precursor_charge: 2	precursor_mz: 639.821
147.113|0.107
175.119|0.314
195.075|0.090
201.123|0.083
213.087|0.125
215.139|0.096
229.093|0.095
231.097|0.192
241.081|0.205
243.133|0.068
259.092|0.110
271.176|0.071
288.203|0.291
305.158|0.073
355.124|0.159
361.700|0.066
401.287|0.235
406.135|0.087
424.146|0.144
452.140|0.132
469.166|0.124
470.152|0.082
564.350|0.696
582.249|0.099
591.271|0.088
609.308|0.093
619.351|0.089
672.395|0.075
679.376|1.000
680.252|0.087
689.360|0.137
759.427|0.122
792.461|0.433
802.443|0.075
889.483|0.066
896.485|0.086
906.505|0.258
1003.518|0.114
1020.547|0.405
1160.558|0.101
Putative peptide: EENNLDYIIR
Chance of being right: 99%
Formula: C55H87N15O20
Share of listed intensity explained: 71%
Backbone bonds with an ion: 8 of 9
Order not shown by the fragments: none
What each peak is:
147.113|0.107 unknown
175.119|0.314 y1
195.075|0.090 unknown
201.123|0.083 unknown
213.087|0.125 unknown
215.139|0.096 unknown
229.093|0.095 internal-NN
231.097|0.192 a2
241.081|0.205 b2-18
243.133|0.068 unknown
259.092|0.110 b2
271.176|0.071 y2-17
288.203|0.291 y2
305.158|0.073 unknown
355.124|0.159 b3-18
361.700|0.066 unknown
401.287|0.235 y3
406.135|0.087 unknown
424.146|0.144 unknown
452.140|0.132 unknown
469.166|0.124 b4-18
470.152|0.082 b4-17
564.350|0.696 y4
582.249|0.099 b5-18
591.271|0.088 unknown
609.308|0.093 unknown
619.351|0.089 unknown
672.395|0.075 unknown
679.376|1.000 y5
680.252|0.087 unknown
689.360|0.137 unknown
759.427|0.122 unknown
792.461|0.433 y6
802.443|0.075 unknown
889.483|0.066 y7-17
896.485|0.086 unknown
906.505|0.258 y7
1003.518|0.114 y8-17
1020.547|0.405 y8
1160.558|0.101 unknown

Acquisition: This sample is of Homo sapiens origin. Sample details: strain: NB4; material: cells; medium: RPMI-1640; method: label-free nanoLC-MS/MS, Q Exactive, Top10 HCD. Precursor fragmentation: HCD.